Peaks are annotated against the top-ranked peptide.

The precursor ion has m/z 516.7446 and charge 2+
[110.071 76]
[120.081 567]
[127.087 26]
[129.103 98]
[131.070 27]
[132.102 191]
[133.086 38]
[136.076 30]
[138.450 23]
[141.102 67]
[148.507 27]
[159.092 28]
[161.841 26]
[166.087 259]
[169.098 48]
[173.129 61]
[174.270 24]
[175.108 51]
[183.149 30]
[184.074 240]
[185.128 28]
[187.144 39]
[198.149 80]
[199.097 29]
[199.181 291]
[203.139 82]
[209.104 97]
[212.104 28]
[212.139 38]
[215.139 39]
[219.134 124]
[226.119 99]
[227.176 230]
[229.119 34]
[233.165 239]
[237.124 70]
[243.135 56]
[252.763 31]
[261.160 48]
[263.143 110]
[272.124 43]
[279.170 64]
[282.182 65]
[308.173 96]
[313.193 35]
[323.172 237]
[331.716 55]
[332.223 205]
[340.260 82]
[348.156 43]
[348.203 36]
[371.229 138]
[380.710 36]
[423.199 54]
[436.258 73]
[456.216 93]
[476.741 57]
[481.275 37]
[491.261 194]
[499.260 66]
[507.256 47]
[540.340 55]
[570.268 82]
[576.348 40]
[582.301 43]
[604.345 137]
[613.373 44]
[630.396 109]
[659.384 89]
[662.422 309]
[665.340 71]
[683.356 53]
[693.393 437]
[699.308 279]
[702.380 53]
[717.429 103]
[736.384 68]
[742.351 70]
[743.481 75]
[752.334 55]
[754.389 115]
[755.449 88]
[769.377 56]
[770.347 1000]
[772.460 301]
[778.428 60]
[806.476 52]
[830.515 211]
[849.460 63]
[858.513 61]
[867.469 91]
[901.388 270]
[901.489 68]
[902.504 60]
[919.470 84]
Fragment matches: 132.102 -> y1+ +L | 263.143 -> y2+ +M | 209.104 -> b2+ +AH | 308.173 -> b3+ +V | 423.199 -> b4+ +D | 212.104 -> b4++ | 570.268 -> b5+ +F | 699.308 -> b6+ +E | 770.347 -> b7+ +A | 901.388 -> b8+ +M | 752.334 -> b7-H2O+ | 742.351 -> a7+ | 348.156 -> internal-FEA | 110.071 -> Imm-H | 120.081 -> Imm-F
Sequences that fit:
- AHVDFEAML, near certain
Formula: C46H69N11O14S | Mass error: +0.0 ppm | Intensity explained: 29% | From protein: Splicing factor YJU2 (YJU2, Q9BW85) | Position in protein: 165-173 | Organism: Homo sapiens | Measured neutral mass: 1031.475 Da | Stretches of unproven order: A1-H2

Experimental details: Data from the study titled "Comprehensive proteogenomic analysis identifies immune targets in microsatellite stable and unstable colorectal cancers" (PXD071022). Biological source: Homo sapiens. The sample: material: primary tumor tissue (colon); clinical group: colorectal adenocarcinoma; extract: HLA class I peptides (W6/32 immunoprecipitation). No enzymatic digestion preceded the measurement of these peptides. The mass spectrometer was Orbitrap Ascend.